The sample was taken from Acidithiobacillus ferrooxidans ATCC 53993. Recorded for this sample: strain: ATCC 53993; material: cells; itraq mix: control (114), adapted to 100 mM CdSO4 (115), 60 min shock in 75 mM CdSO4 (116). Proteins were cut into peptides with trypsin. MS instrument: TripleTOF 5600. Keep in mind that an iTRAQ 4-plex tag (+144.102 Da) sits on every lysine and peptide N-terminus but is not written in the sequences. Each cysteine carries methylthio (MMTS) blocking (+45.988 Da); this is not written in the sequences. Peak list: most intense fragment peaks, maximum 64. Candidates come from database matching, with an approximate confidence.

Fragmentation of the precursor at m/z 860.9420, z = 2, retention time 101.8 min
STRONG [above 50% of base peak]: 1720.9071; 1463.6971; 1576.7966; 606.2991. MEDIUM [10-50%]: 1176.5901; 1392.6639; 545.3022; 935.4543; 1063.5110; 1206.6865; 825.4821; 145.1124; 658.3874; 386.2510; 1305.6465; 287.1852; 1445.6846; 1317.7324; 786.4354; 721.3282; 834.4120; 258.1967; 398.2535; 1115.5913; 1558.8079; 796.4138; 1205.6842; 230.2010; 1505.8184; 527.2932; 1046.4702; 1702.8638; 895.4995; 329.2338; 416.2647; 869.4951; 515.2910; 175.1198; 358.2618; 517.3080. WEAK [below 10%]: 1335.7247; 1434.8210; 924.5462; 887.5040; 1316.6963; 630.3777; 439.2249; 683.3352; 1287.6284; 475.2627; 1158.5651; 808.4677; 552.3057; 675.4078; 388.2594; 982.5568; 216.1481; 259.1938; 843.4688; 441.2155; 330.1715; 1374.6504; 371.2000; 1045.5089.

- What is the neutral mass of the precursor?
  Computed: 1719.869 Da. Method: (m/z − 1.00728) × 2.

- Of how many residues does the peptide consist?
  The peptide has 14 residues.

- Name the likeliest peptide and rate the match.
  {"IASELQTIDMSNVR": "99%"}

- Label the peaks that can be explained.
  175.12 y1, 230.20 a1, 258.20 b1, 329.23 b2, 371.20 y3-NH3, 398.25 b3-H2O, 416.26 b3, 475.26 y4, 517.31 a4, 527.29 b4-H2O, 545.30 b4, 606.30 y5, 658.39 b5, 721.33 y6, 786.44 b6, 834.41 y7, 869.50 b7-H2O, 887.50 b7, 935.45 y8, 982.56 b8-H2O, 1045.51 y9-H2O, 1063.51 y9, 1115.59 b9, 1176.59 y10, 1287.63 y11-H2O, 1305.65 y11, 1374.65 y12-H2O, 1392.66 y12, 1445.68 y13-H2O, 1463.70 y13, 1720.91 p

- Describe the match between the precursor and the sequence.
  Since the calculated m/z is 860.9546, the error works out to -14.7 ppm.

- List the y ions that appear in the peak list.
  y1, y4, y5, y6, y7, y8, y9, y10, y11, y12 and y13.

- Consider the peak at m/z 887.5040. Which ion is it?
  The ion b7 gives the peak at m/z 887.5040; it corresponds to the first 7 residues (IASELQT), charge 1+.